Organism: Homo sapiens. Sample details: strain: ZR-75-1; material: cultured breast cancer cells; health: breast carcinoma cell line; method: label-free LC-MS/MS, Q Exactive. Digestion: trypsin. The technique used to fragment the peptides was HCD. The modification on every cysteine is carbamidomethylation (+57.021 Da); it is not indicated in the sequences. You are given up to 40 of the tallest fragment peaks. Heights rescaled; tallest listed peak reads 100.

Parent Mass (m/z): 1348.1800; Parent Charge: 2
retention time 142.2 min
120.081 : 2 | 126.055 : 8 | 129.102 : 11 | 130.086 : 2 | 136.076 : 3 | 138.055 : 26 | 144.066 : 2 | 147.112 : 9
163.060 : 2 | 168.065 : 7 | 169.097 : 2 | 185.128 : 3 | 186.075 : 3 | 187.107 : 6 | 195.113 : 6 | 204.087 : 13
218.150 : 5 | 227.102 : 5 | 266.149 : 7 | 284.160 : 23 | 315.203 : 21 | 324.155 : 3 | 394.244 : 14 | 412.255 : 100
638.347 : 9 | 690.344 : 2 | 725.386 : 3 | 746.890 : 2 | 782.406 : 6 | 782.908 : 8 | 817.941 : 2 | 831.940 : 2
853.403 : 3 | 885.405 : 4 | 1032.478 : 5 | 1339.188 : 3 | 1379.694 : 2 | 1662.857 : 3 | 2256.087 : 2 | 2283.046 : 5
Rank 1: ALEATTEHIRQELAVFCSPEPPAK via the M+1 peak 90%
Chemical formula: C118H188N32O38S
Calculated mass: 2693.3483 Da
Share of listed intensity explained: 69%
Bonds covered: 13 of 23
Protein's organism: Homo sapiens
Neutral mass: 2694.345 Da (M+1 peak)
Stretches of unproven order: A1-L2, E3-H8, I9-E12, P19-E20
Explained peaks: 412.255 (y4), 315.203 (y3), 394.244 (y4-H2O), 129.102 (y1-H2O), 638.347 (y6), 147.112 (y1), 782.908 (b14++ isotope), 266.149 (int. PPA), 195.113 (int. PP), 782.406 (b14++), 218.150 (y2), 227.102 (int. PE), 1032.478 (y9), 885.405 (y8), 725.386 (y7), 324.155 (int. PEP), 1662.857 (b15), 853.403 (b8), 185.128 (b2), 690.344 (b12++), 1379.694 (b12), 746.890 (b13++), 120.081 (immonium F), 831.940 (b15++), 130.086 (y1-NH3), 169.097 (int. PA)